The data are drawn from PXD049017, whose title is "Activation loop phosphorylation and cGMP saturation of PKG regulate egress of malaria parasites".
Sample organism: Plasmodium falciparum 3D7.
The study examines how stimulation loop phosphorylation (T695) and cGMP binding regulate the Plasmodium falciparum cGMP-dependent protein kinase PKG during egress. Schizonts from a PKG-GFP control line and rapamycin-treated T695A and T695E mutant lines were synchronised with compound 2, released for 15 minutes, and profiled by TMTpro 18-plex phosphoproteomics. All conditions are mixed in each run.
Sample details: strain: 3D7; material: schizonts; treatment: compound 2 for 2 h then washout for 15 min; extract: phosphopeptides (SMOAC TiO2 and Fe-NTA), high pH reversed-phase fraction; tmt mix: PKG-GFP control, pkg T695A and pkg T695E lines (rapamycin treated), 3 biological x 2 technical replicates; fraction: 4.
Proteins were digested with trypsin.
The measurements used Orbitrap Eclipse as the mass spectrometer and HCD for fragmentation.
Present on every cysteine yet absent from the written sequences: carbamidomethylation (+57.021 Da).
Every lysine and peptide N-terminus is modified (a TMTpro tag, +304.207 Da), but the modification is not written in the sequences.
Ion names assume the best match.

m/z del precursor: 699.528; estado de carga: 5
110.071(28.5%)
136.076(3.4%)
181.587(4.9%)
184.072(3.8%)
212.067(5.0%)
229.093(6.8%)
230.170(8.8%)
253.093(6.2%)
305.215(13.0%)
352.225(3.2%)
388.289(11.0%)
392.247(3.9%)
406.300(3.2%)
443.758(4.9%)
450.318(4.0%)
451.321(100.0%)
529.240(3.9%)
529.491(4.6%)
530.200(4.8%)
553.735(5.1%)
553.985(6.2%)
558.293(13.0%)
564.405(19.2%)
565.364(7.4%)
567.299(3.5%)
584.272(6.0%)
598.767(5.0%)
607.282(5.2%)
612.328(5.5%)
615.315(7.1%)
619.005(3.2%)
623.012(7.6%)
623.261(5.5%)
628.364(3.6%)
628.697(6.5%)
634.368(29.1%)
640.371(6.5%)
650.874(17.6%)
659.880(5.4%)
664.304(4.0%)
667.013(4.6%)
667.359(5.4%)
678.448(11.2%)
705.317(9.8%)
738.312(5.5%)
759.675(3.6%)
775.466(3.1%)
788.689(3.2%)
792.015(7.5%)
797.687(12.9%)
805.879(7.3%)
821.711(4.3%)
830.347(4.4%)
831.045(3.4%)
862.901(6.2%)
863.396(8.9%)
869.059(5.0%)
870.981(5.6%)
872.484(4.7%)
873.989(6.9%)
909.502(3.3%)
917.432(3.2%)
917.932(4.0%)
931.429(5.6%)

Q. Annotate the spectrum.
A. y1 451.32, y2 564.41, y3 678.45, b3²⁺ 352.23, b7²⁺ 607.28, b8²⁺ 664.30, b17³⁺ 830.35, y4-NH3 775.47, b5-H3PO4²⁺ 443.76, b7-H3PO4²⁺ 558.29, b7-NH3²⁺ 598.77, b8-H3PO4²⁺ 615.32, b11-H3PO4²⁺ 805.88, b12-H3PO4²⁺ 862.90, b13-H3PO4²⁺ 931.43, int. NN 229.09, int. HD 253.09, int. HDYN 530.20, immonium H 110.07, immonium Y 136.08, intact tag 305.22, b12-H3PO4²⁺ 13C 863.40

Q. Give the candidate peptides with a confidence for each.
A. RLENS[Phospho]NDNHEDNHHDYNVNNNIK (0.99)